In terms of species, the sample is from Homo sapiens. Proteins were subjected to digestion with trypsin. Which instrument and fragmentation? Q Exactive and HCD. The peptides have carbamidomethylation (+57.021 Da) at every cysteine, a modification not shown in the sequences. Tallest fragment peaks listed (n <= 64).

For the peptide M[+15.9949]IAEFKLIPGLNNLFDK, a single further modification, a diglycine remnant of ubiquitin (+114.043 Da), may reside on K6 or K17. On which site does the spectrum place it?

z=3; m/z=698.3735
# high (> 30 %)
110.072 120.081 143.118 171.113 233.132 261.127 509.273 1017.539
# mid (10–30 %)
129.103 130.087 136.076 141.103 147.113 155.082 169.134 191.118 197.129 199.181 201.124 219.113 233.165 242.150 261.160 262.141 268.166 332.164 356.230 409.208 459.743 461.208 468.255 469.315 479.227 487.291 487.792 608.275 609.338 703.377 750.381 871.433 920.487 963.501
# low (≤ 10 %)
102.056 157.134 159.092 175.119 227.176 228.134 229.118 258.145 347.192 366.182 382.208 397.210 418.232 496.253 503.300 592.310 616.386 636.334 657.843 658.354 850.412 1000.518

The evidence from y1 at 147.113, y9 2+ at 509.273 and y9 at 1017.539 fits K6 and not K17. M[+15.9949]IAEFK[+114.0429]LIPGLNNLFDK, with K6 as the site.

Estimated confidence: 99%
Matched peaks:
* 1017.54 = y9
* 233.13 = a2
* 120.08 = immonium F
* 143.12 = internal GL-CO
* 509.27 = y9 2+
* 171.11 = internal GL
* 261.13 = b2
* 147.11 = y1
* 129.10 = y1-H2O
* 332.16 = b3
* 920.49 = y8
* 130.09 = y1-NH3
* 461.21 = b4
* 199.18 = internal LI-CO
* 233.17 = internal LF-CO
* 963.50 = b7
* 356.23 = internal K[+114.0429]L
* 197.13 = b2-CH4SO
* 469.32 = internal K[+114.0429]LI
* 268.17 = b3-CH4SO
* 155.08 = internal PG
* 608.28 = b5
* 750.38 = y6
* 261.16 = internal LF
* 609.34 = internal PGLNNL
* 409.21 = y3
* 262.14 = y2
* 382.21 = internal PGLN
* 503.30 = internal FK[+114.0429]L
* 496.25 = internal PGLNN
* 227.18 = internal LI
* 616.39 = internal FK[+114.0429]LI
* 1000.52 = y9-NH3
* 850.41 = b6
* 228.13 = internal LN
* 102.06 = immonium E
* 397.21 = b4-CH4SO
* 636.33 = y5